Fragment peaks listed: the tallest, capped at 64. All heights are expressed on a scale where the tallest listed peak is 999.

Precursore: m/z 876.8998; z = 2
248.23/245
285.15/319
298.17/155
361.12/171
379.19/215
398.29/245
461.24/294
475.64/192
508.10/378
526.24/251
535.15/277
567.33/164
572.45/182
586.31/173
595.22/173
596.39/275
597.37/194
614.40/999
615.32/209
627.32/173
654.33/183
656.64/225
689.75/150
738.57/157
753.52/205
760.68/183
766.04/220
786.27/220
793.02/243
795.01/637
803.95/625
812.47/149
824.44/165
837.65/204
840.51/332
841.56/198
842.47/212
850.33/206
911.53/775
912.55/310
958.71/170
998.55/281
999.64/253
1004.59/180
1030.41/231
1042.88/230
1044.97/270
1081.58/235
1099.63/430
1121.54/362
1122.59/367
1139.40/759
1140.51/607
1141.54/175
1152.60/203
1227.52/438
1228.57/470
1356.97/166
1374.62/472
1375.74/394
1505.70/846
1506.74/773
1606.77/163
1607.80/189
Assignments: 248.23 is y2 +TQ; 379.19 is y3 +M; 526.24 is y4 +F; 654.33 is y5 +Q; 842.47 is y7 +ST; 1139.40 is y10 +PEA; 285.15 is b2 +FH; 398.29 is b3 +L; 614.40 is b5 +SE; 840.51 is b7 +PE; 911.53 is b8 +A; 998.55 is b9 +S; 1099.63 is b10 +T; 1227.52 is b11 +Q; 1374.62 is b12 +F; 1505.70 is b13 +M; 753.52 is b13^2; 1606.77 is b14 +T; 361.12 is y3-H2O; 824.44 is y7-H2O; 596.39 is b5-H2O; 1081.58 is b10-H2O; 586.31 is a5; 812.47 is a7; 615.32 is b5+i; 841.56 is b7+i; 912.55 is b8+i; 1140.51 is y10+i; 1375.74 is b12+i; 1506.74 is b13+i; 1607.80 is b14+i
Likeliest peptide: FHLSEPEASTQFMTQ
Certainty: confident, 99%
Other contenders: -
Modifications: none | Monoisotopic mass: 1751.7825 Da | Precursor error: +1.5 ppm | Measured neutral mass: 1751.785 Da | Specificity: one end was not made by the enzyme | Residues whose order the peaks leave open: F1-H2, S4-E5, P6-E7

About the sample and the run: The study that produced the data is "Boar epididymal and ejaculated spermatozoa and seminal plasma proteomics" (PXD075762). Material from Sus scrofa domesticus was analysed. Sample conditions: strain: Pietrain; material: epididymal spermatozoa; health: mature fertile; fraction: gel band 14; extract: SDS extraction, SDS-PAGE in-gel tryptic digest. Digestion protease: trypsin. The fragmentation method was CID, and the measurements were made on LTQ Orbitrap Velos. Fragment masses are of low resolution, good to about 0.5 m/z.